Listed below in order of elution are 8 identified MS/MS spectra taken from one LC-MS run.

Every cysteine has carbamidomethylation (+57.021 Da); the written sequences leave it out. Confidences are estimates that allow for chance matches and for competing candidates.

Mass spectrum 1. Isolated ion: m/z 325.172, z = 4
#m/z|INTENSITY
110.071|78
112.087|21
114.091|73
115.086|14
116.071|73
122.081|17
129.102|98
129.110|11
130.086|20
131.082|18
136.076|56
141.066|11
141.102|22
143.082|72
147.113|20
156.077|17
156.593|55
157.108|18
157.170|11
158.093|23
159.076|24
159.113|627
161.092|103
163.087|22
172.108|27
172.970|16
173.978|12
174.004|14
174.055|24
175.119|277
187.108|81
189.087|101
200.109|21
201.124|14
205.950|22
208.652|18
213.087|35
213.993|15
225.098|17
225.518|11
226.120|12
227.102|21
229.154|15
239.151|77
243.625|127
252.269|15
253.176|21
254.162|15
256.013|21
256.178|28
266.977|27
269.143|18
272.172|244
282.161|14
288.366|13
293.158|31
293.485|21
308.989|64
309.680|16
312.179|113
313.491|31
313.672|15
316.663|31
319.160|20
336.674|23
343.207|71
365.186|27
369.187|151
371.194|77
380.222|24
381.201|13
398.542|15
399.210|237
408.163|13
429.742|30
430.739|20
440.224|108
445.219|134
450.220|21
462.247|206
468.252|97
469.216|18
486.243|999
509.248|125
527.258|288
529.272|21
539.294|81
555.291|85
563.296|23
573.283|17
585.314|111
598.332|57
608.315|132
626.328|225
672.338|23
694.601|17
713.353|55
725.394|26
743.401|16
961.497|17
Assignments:
110.071,immonium H
112.087,immonium R-NH3
131.082,int(AS-CO)
141.066,int(AS-H2O)
156.593,y2 2+
157.108,y1-H2O
158.093,y1-NH3
159.076,int(AS)
159.113,a2
172.108,b3 2+
175.119,y1
187.108,b2
200.109,y3 2+
213.087,int(PD)
225.098,int(SH)
243.625,y4 2+
254.162,int(RP)
256.178,int(VR)
269.143,b5-H2O 2+
293.158,y5 2+
312.179,y2
313.672,b6 2+
319.160,y9 3+
336.674,y6 2+
343.207,b3
369.187,int(RPD)
371.194,y10 3+
381.201,y3-H2O
399.210,y3
440.224,int(RPDA)
469.216,y4-NH3
486.243,y4
555.291,b5
585.314,y5
598.332,a6
608.315,b6-H2O
626.328,b6
672.338,y6
713.353,b7
Potential peptides: {"SVRPDASVSSHR": 0.99}
Backbone bonds with an ion: 9 of 11
Protein's organism: Homo sapiens
Neutral mass: 1296.659 Da

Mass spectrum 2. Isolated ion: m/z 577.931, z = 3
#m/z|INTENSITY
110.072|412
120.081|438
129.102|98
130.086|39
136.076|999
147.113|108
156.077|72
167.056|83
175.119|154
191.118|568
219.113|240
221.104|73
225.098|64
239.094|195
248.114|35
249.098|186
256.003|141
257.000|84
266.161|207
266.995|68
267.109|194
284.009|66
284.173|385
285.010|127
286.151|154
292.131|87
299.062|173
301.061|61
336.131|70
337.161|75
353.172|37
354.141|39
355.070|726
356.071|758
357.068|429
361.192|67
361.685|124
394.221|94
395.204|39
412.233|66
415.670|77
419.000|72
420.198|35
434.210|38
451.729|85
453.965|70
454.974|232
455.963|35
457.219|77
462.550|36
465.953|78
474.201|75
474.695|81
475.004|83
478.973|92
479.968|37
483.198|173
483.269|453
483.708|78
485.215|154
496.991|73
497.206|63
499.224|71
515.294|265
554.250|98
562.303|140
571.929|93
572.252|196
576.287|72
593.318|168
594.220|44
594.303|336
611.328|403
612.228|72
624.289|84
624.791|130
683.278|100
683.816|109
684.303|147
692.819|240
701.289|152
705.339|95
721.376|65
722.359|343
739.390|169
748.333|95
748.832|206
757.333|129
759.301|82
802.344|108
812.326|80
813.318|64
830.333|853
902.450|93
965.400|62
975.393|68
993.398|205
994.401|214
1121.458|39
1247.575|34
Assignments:
110.072,immonium H
120.081,immonium F
129.102,y1-H2O
130.086,y1-NH3
136.076,immonium Y
147.113,y1
191.118,a2
219.113,b2
225.098,int(HS)
249.098,int(EH-H2O)
266.161,y2-H2O
267.109,int(EH)
284.173,y2
292.131,int(YQ)
336.131,int(EHS-H2O)
337.161,int(AQH)
354.141,int(EHS)
361.685,y6-NH3 2+
394.221,y3-H2O
395.204,y3-NH3
412.233,y3
415.670,b7 2+
451.729,y7 2+
457.219,a4
483.269,y4
485.215,b4
497.206,b8 2+
554.250,y13 3+
571.929,p-H2O 3+
572.252,b5
594.303,y5-NH3
611.328,y5
624.289,y10 2+
683.278,b6-H2O
683.816,y11-H2O 2+
684.303,y11-NH3 2+
692.819,y11 2+
701.289,b6
722.359,y6-NH3
739.390,y6
748.333,y12-H2O 2+
748.832,y12-NH3 2+
757.333,y12 2+
802.344,a7
812.326,b7-H2O
830.333,b7
902.450,y7
965.400,a8
975.393,b8-H2O
993.398,b8
994.401,b8 iso1
1121.458,b9
1247.575,y10
Potential peptides: {"AFEHSEEYQQAQHK": 0.99}
Backbone bonds with an ion: 13 of 13
Protein's organism: Homo sapiens
Neutral mass: 1730.771 Da

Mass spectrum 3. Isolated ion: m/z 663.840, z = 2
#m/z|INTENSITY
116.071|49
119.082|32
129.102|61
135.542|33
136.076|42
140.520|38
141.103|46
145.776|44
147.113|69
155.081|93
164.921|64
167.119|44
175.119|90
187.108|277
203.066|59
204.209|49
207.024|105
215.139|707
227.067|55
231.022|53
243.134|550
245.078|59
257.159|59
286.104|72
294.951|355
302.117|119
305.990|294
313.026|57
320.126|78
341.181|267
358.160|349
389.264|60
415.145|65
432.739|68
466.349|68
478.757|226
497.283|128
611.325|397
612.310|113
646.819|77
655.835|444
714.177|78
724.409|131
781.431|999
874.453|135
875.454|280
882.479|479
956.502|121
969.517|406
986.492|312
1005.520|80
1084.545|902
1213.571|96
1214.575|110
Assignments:
155.081,int(PG)
187.108,y2
203.066,int(DS)
215.139,a2
227.067,int(ED-H2O)
243.134,b2
245.078,int(ED)
341.181,y4
358.160,b3
432.739,y9-H2O 2+
497.283,y5
611.325,y6
724.409,y7
781.431,y8
882.479,y9
969.517,y10
986.492,b9
1084.545,y11
1213.571,y12
1214.575,y12 iso1
Potential peptides: {"IEDSTGLNRPGPA": 0.99}
Backbone bonds with an ion: 10 of 12
Protein's organism: Homo sapiens
Neutral mass: 1325.665 Da

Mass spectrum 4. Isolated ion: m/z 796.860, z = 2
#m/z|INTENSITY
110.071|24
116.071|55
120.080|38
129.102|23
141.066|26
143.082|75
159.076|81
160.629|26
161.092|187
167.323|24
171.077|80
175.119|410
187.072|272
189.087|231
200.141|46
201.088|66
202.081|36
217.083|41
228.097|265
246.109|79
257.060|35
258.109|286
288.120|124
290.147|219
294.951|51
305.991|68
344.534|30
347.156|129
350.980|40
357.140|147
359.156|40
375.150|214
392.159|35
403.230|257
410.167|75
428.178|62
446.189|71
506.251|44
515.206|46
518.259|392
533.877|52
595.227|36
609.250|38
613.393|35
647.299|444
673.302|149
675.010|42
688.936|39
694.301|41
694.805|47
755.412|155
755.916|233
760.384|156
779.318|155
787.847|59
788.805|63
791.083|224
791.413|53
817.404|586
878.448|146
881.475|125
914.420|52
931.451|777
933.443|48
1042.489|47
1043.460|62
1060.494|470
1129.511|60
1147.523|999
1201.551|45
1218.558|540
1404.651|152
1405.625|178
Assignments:
141.066,int(TG-H2O)
159.076,int(TG)
161.092,a2
171.077,b2-H2O
175.119,y1
187.072,int(GE)
189.087,b2
201.088,int(EA)
217.083,int(SE)
228.097,b3-H2O
246.109,b3
258.109,int(GEA)
288.120,int(TGE)
290.147,y2
347.156,a4
357.140,b4-H2O
359.156,int(TGEA)
375.150,b4
403.230,y3
428.178,b5-H2O
446.189,b5
515.206,b6-H2O
518.259,y4
647.299,y5
694.301,y13-NH3 2+
694.805,y13-NH3 2+ iso1
760.384,y6
787.847,p-H2O 2+
817.404,y7
914.420,y8-NH3
931.451,y8
1042.489,y9-H2O
1043.460,y9-NH3
1060.494,y9
1129.511,y10-H2O
1147.523,y10
1218.558,y11
Potential peptides: {"STGEASENGLEDIDR": 0.99}
Backbone bonds with an ion: 13 of 14
Protein's organism: Homo sapiens
Neutral mass: 1591.705 Da

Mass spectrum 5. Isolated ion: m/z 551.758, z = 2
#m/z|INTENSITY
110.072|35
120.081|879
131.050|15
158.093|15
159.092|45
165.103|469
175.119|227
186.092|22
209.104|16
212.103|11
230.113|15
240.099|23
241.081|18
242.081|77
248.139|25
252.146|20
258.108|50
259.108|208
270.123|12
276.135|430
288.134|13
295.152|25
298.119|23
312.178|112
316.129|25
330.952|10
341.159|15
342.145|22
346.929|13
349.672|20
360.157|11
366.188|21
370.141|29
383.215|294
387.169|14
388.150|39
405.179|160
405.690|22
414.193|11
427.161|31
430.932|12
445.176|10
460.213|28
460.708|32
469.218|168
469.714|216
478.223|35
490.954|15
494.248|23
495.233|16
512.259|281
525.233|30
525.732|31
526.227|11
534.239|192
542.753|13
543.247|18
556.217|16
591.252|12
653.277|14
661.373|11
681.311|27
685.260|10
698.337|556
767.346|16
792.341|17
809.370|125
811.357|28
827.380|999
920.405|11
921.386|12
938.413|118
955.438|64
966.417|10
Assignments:
110.072,immonium H
120.081,immonium F
158.093,y1-NH3
159.092,immonium W
175.119,y1
209.104,int(AH)
230.113,int(QE-CO)
240.099,int(QE-H2O)
248.139,a2
258.108,int(QE)
259.108,b2-NH3
276.135,b2
288.134,int(EW-CO)
295.152,y2-NH3
298.119,int(EW-H2O)
312.178,y2
316.129,int(EW)
341.159,y5-NH3 2+
349.672,y5 2+
366.188,y3-NH3
383.215,y3
387.169,b3-H2O
388.150,b3-NH3
405.179,b3
414.193,y6 2+
427.161,int(EWE-H2O)
445.176,int(EWE)
469.218,y7-H2O 2+
469.714,y7-NH3 2+
478.223,y7 2+
494.248,y4-H2O
495.233,y4-NH3
512.259,y4
542.753,p-H2O 2+
543.247,p-NH3 2+
591.252,b4
681.311,y5-NH3
698.337,y5
809.370,y6-H2O
827.380,y6
938.413,y7-NH3
955.438,y7
Potential peptides: {"FQEWEAHR": 0.99}
Backbone bonds with an ion: 7 of 7
Protein's organism: Homo sapiens
Neutral mass: 1101.501 Da

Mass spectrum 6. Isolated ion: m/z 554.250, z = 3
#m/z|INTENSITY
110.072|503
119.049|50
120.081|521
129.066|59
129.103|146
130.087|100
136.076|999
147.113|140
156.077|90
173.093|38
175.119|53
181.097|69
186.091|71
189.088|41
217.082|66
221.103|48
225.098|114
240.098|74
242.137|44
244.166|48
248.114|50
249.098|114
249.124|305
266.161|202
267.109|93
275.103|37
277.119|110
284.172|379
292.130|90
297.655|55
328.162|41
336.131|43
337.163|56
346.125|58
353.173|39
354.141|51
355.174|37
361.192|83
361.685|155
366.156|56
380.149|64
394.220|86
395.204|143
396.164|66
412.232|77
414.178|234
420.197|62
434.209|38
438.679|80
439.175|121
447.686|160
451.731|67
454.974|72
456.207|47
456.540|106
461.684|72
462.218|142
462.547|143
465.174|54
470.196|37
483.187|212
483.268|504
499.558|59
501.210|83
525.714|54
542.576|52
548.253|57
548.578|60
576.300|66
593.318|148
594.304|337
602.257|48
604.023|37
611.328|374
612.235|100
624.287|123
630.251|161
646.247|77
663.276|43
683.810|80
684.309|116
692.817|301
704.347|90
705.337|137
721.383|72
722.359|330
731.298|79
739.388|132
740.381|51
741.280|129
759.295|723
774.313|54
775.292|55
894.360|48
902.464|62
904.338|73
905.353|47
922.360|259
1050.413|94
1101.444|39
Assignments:
110.072,immonium H
120.081,immonium F
129.103,y1-H2O
130.087,y1-NH3
136.076,immonium Y
147.113,y1
189.088,int(SE-CO)
217.082,int(SE)
225.098,int(HS)
242.137,y4 2+
249.098,int(EH-H2O)
249.124,a2
266.161,y2-H2O
267.109,int(EH)
277.119,b2
284.172,y2
292.130,int(YQ)
297.655,y5-NH3 2+
328.162,int(QQA)
336.131,int(EHS-H2O)
337.163,int(AQH)
346.125,int(SEE)
354.141,int(EHS)
361.685,y6-NH3 2+
380.149,b6 2+
394.220,y3-H2O
395.204,y3-NH3
396.164,b3-H2O
412.232,y3
414.178,b3
451.731,y7 2+
461.684,b7 2+
483.187,int(EHSE)
483.268,y4
501.210,b4
525.714,b8 2+
548.253,p-H2O 3+
548.578,p-NH3 3+
594.304,y5-NH3
602.257,a5
611.328,y5
624.287,y10 2+
630.251,b5
683.810,y11-H2O 2+
684.309,y11-NH3 2+
692.817,y11 2+
722.359,y6-NH3
731.298,a6
739.388,y6
741.280,b6-H2O
759.295,b6
894.360,a7
922.360,b7
1050.413,b8
Potential peptides: {"FEHSEEYQQAQHK": 0.99}
Backbone bonds with an ion: 11 of 12
Protein's organism: Homo sapiens
Neutral mass: 1659.728 Da

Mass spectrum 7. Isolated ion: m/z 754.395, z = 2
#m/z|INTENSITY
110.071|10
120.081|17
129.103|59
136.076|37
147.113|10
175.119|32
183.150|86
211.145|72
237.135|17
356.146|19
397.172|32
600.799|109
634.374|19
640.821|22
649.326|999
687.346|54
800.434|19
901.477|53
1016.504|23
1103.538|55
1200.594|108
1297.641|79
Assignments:
136.076,immonium Y
175.119,y1
183.150,a2
211.145,b2
397.172,int(PPSD)
600.799,y10 2+
640.821,y11-NH3 2+
649.326,y11 2+
687.346,y5
800.434,y6
901.477,y7
1016.504,y8
1103.538,y9
1200.594,y10
1297.641,y11
Potential peptides: {"PLPPSDTIYSYVR": 0.99}
Backbone bonds with an ion: 8 of 12
Protein's organism: Homo sapiens
Neutral mass: 1506.775 Da

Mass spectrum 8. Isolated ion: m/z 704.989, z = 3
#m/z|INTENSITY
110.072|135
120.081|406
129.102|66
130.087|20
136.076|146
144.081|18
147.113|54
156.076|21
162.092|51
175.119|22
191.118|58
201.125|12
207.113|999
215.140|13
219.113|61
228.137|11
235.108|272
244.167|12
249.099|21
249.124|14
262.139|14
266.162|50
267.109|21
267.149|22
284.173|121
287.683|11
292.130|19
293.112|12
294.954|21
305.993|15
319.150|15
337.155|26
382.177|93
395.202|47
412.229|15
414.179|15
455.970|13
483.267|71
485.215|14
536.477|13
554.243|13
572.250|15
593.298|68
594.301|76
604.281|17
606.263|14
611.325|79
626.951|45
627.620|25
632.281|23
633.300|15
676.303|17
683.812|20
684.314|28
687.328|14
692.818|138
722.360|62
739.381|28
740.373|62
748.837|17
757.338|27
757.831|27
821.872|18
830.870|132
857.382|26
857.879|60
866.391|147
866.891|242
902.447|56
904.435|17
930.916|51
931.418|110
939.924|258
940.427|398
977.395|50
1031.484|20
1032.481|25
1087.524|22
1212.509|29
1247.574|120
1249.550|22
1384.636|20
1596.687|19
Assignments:
110.072,immonium H
120.081,immonium F
129.102,y1-H2O
130.087,y1-NH3
136.076,immonium Y
147.113,y1
191.118,int(FA-CO)
207.113,a2
219.113,int(FA)
235.108,b2
249.099,int(EH-H2O)
266.162,y2-H2O
267.109,int(EH)
267.149,y2-NH3
284.173,y2
292.130,int(YQ)
293.112,int(EY)
382.177,b3
395.202,y3-NH3
412.229,y3
414.179,int(FEH)
483.267,y4
485.215,int(AFEH)
572.250,y9-NH3 2+
594.301,y5-NH3
606.263,b10 2+
611.325,y5
626.951,y15 3+
683.812,y11-H2O 2+
684.314,y11-H2O 2+ iso1
692.818,y11 2+
722.360,y6-NH3
739.381,y6
757.338,y12 2+
821.872,y13-H2O 2+
830.870,y13 2+
857.382,y14-H2O 2+
857.879,y14-NH3 2+
866.391,b7
902.447,y7
930.916,y15-H2O 2+
931.418,y15-NH3 2+
939.924,y15 2+
940.427,y15 2+ iso1
1031.484,y8
1032.481,y8 iso1
1247.574,y10
1384.636,y11
Potential peptides: {"SFFAFEHSEEYQQAQHK": 0.99}
Backbone bonds with an ion: 14 of 16
Protein's organism: Homo sapiens
Neutral mass: 2111.945 Da

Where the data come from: Source species: Homo sapiens. MS/MS fragmentation: HCD.